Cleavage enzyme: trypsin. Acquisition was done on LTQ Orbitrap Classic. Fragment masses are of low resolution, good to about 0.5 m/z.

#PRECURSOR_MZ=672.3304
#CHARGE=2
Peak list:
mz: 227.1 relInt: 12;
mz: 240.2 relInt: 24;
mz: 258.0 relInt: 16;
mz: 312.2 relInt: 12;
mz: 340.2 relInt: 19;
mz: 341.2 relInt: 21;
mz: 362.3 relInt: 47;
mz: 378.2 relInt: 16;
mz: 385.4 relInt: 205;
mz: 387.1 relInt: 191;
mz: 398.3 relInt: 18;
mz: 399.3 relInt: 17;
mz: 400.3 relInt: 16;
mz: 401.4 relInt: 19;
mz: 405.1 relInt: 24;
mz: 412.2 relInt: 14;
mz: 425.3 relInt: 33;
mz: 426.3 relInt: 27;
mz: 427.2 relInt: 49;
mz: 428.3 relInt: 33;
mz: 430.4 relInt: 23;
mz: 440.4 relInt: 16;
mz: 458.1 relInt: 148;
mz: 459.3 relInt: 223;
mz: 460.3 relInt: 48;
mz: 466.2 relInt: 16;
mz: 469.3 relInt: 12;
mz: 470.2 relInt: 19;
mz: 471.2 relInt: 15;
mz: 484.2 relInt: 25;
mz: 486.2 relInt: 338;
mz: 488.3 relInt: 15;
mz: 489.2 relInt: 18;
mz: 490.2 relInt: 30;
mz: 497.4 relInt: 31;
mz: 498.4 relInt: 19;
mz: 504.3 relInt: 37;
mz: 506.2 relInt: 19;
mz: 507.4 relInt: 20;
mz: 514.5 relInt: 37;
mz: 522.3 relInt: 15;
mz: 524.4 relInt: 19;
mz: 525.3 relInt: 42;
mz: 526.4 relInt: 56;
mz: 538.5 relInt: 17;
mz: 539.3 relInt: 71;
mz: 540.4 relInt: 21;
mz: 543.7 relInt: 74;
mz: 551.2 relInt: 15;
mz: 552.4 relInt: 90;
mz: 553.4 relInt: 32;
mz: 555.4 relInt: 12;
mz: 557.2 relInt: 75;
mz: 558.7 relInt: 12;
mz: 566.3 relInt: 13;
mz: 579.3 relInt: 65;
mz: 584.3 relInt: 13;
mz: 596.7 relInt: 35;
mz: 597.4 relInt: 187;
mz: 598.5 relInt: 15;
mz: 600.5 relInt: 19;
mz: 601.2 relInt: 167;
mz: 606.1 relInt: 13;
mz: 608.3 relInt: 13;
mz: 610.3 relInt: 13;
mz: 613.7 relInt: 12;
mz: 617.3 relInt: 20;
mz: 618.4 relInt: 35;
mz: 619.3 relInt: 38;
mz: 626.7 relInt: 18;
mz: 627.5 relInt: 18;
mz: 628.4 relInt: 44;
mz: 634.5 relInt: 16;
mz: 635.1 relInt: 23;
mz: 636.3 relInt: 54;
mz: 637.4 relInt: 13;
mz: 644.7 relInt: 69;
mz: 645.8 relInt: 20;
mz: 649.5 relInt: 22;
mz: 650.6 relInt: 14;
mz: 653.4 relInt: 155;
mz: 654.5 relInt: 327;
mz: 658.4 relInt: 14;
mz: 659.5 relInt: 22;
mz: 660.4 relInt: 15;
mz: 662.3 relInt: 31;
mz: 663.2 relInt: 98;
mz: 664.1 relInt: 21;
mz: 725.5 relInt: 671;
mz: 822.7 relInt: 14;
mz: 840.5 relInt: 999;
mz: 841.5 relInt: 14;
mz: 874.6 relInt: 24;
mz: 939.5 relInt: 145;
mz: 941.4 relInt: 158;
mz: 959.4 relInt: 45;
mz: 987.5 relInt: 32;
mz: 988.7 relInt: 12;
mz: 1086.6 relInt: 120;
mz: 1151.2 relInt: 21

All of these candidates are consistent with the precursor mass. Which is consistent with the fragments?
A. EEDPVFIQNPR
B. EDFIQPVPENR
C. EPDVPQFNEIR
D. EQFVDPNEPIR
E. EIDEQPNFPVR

Choice D (EQFVDPNEPIR). Matched b and y ions stand at 6 for A, 1 for B, 3 for C, 15 for D and 2 for E.

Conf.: firm
Peaks accounted for: y_3 385.4, y_4 514.5, y_5 628.4, y_6 725.5, y_7 840.5, y_8 939.5, y_9 1086.6, b_3 405.1, b_4 504.3, b_5 619.3, b_8 959.4, y_4-NH3 497.4, b_2-H2O 240.2, b_3-H2O 387.1, b_4-H2O 486.2, b_5-H2O 601.2, b_8-H2O 941.4, precursor-H2O++ 663.2, y_7 isotope 841.5